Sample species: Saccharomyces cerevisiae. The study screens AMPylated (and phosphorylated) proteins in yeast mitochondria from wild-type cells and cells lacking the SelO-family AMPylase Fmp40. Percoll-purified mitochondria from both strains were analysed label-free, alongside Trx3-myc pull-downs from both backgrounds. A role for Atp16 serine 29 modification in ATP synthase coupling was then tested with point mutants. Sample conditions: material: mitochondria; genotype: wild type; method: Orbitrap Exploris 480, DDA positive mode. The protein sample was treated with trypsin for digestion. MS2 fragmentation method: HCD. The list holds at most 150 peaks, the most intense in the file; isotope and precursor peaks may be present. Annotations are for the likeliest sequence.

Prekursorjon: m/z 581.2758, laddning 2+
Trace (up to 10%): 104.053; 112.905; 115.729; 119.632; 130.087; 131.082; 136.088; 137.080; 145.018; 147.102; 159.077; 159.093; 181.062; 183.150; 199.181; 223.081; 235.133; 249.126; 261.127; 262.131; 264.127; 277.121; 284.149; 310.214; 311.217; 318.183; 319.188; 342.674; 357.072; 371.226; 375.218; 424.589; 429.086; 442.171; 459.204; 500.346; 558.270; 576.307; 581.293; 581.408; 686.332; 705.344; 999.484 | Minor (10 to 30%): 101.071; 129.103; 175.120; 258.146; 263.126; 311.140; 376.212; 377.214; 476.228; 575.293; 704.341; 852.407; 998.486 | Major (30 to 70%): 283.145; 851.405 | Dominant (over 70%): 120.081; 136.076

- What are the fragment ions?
  175.120 → y1
476.228 → y3
575.293 → y4
704.341 → y5
851.405 → y6
998.486 → y7
311.140 → b2
459.204 → y3-NH3
558.270 → y4-NH3
686.332 → y5-H2O
283.145 → a2
249.126 → internal FE-CO
277.121 → internal FE
120.081 → imm(F)
136.076 → imm(Y)
159.093 → imm(W)
137.080 → imm(Y) M+1
284.149 → a2 M+1
705.344 → y5 M+1
852.407 → y6 M+1
999.484 → y7 M+1

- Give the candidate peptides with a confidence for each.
  YFFEVWDR
Assignment confidence: 99%

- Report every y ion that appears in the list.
  y1, y3, y4, y5, y6 and y7.